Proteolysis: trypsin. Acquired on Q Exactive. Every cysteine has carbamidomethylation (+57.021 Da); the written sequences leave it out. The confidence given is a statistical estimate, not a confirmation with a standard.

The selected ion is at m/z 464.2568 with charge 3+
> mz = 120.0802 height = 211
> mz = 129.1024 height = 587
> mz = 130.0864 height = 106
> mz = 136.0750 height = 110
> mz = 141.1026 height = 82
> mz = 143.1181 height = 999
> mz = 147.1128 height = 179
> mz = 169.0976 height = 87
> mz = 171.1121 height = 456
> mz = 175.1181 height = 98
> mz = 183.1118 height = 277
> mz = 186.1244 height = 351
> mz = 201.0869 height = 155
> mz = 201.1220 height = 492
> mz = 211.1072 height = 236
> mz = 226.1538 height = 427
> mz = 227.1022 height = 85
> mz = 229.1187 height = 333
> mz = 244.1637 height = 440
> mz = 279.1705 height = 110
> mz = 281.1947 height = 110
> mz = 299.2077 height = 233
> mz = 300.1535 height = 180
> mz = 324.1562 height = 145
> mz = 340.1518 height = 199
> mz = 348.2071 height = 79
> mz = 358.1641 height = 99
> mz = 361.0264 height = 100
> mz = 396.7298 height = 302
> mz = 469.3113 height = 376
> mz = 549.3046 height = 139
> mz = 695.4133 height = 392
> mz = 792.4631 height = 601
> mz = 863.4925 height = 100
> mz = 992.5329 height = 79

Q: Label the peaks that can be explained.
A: 147.1128 (y1+ +K), 244.1637 (y2+ +P), 469.3113 (y4+ +PK), 695.4133 (y6+ +PE), 348.2071 (y6++), 792.4631 (y7+ +P), 396.7298 (y7++), 863.4925 (y8+ +A), 992.5329 (y9+ +E), 171.1121 (b2+ +AV), 300.1535 (b3+ +E), 129.1024 (y1-H2O+), 130.0864 (y1-NH3+), 226.1538 (y2-H2O+), 143.1181 (a2+), 141.1026 (int(AP-CO)), 169.0976 (int(AP)), 201.0869 (int(EA)), 201.1220 (int(VE-CO)), 211.1072 (int(VE-H2O)), 227.1022 (int(PE)), 229.1187 (int(VE)), 324.1562 (int(PPE)), 549.3046 (int(PPEPK))

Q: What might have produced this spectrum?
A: AVEVEAPPEPKPK
Confidence: very strong